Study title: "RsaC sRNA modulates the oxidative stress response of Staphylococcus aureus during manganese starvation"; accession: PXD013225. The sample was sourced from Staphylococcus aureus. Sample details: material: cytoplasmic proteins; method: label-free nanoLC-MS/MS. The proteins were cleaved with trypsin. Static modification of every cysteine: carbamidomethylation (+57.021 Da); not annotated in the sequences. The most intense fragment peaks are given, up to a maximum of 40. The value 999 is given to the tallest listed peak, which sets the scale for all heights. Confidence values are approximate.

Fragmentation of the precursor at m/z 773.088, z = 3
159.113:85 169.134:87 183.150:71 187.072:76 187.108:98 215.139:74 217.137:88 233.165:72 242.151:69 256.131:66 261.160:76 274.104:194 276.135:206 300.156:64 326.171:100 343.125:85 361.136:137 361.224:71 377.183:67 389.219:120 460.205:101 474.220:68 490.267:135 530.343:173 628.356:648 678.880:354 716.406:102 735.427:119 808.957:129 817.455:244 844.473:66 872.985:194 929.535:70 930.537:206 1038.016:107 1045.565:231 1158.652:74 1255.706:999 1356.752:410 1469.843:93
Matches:
1. VSSGELGAFITPIDITADKINR (prob. 0.99)
Explained intensity: 88%; Cleavages seen: 14 of 21; Residues whose order the peaks leave open: V1-S2, S3-E5, A17-D18, K19-R22
Ion assignments:
159.113	a2
187.072	internal-GE
187.108	b2
215.139	internal-IT
233.165	internal-FI-CO
242.151	internal-LGA
256.131	b3-H2O
261.160	internal-FI
274.104	internal-SGE
276.135	internal-GAF
300.156	internal-GEL
326.171	internal-PID
361.136	internal-SSGE
389.219	internal-LGAF
460.205	b5
530.343	y4
628.356	y11^2
678.880	y12^2
716.406	y6
735.427	y13^2
808.957	y14^2
817.455	y7
844.473	y15^2
872.985	y16^2
929.535	y17^2
930.537	y8
1045.565	y9
1158.652	y10
1255.706	y11
1356.752	y12
1469.843	y13